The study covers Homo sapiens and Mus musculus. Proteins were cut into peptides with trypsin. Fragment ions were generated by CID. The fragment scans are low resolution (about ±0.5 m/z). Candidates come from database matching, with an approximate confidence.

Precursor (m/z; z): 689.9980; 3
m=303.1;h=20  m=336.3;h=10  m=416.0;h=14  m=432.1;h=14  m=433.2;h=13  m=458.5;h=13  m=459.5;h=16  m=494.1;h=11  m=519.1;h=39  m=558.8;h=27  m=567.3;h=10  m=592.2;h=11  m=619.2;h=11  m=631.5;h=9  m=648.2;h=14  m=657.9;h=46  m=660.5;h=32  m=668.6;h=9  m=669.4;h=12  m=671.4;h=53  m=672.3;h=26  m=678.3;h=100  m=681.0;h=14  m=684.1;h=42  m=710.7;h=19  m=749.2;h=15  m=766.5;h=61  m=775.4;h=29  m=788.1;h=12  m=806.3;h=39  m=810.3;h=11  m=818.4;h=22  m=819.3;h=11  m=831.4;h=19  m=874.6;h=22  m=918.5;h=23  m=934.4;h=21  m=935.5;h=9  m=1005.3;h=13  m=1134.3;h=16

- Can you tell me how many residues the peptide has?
  Residues: 16.

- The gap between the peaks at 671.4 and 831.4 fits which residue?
  Gap: 160.0 | Match: cysteine (C) with carbamidomethylation | Residue mass: 160.0

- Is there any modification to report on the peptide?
  Yes. Modification list: a TMT 6/10/11-plex tag on the N-terminus and carbamidomethylation on C5.

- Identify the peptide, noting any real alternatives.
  {"(+229.16)-TQLVC(+57.02)SSEQGTESEQR": "almost certain, 99%"}

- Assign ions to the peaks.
  766.5 b12-H2O++, 671.4 b4, 684.1 parent-H2O+++, 806.3 y7, 519.1 y4, 660.5 b10++, 775.4 b12++, 558.8 b8-H2O++, 672.3 b4 isotope, 918.5 b6, 874.6 b14-H2O++, 934.4 y8, 303.1 y2, 710.7 b11++, 831.4 b5, 749.2 y6 or y13++, 648.2 y5, 432.1 y3, 619.2 y11++, 336.3 b4++, 935.5 y8 isotope

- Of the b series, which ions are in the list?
  b4, b5, b6, b10, b11 and b12.

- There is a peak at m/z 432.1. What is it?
  m/z 432.1 is assigned as y3, that is, the last 3 residues (EQR), charge 1+.

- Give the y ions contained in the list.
  y2, y3, y4, y5, y7, y8 and y11.